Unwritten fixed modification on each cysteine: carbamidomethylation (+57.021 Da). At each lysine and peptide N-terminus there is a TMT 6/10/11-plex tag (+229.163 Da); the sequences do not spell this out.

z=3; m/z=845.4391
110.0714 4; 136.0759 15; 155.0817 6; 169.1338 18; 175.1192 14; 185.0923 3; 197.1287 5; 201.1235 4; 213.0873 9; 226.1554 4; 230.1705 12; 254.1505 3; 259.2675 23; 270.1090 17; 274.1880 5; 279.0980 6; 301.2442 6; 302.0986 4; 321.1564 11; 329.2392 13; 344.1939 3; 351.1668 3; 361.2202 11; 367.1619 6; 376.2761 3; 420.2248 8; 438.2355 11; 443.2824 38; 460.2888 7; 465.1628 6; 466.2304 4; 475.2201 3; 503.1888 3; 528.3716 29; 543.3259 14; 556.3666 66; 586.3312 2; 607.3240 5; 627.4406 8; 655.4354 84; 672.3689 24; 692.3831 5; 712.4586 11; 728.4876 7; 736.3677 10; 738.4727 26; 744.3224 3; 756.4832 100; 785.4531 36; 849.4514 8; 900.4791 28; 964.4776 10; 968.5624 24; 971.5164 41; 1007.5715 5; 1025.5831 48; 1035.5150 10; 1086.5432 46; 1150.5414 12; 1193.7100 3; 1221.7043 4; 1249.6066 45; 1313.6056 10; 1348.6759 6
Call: VNIVTPDGPVYDADIEM[+15.9949]VSVR (confidence 99%)
Precursor mass error: +0.7 ppm | Intensity explained: 91% | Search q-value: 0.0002 | Observed mass: 2533.295 Da
Peak identities: 175.1192 y1; 274.1880 y2; 361.2202 y3; 460.2888 y4; 607.3240 y5; 736.3677 y6; 849.4514 y7; 964.4776 y8; 1035.5150 y9; 1150.5414 y10; 1313.6056 y11; 329.2392 b1; 443.2824 b2; 556.3666 b3; 655.4354 b4; 756.4832 b5; 968.5624 b7; 1025.5831 b8; 1221.7043 b10; 344.1939 y3-NH3; 543.3259 y5-CH4SO; 672.3689 y6-CH4SO; 785.4531 y7-CH4SO; 900.4791 y8-CH4SO; 971.5164 y9-CH4SO; 1086.5432 y10-CH4SO; 1249.6066 y11-CH4SO; 1348.6759 y12-CH4SO; 738.4727 b5-H2O; 1007.5715 b8-H2O; 301.2442 a1; 528.3716 a3; 627.4406 a4; 728.4876 a5; 1193.7100 a10; 155.0817 internal GP; 169.1338 internal PV-CO; 185.0923 internal PD-CO; 197.1287 internal PV; 201.1235 internal VT; 213.0873 internal PD; 254.1505 internal GPV; 270.1090 internal PDG; 279.0980 internal YD; 302.0986 internal DAD; 367.1619 internal PDGP; 465.1628 internal YDAD; 466.2304 internal PDGPV; 475.2201 internal PVYD; 136.0759 immonium Y; 230.1705 intact tag

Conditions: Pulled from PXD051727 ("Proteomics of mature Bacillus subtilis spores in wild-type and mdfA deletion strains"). Species sampled: Bacillus subtilis PY79. Conditions of this sample: strain: PY79; material: mature spores; extract: high pH reversed-phase peptide fraction; fraction: 2. Digestion enzyme: trypsin. Spectra from Orbitrap Fusion.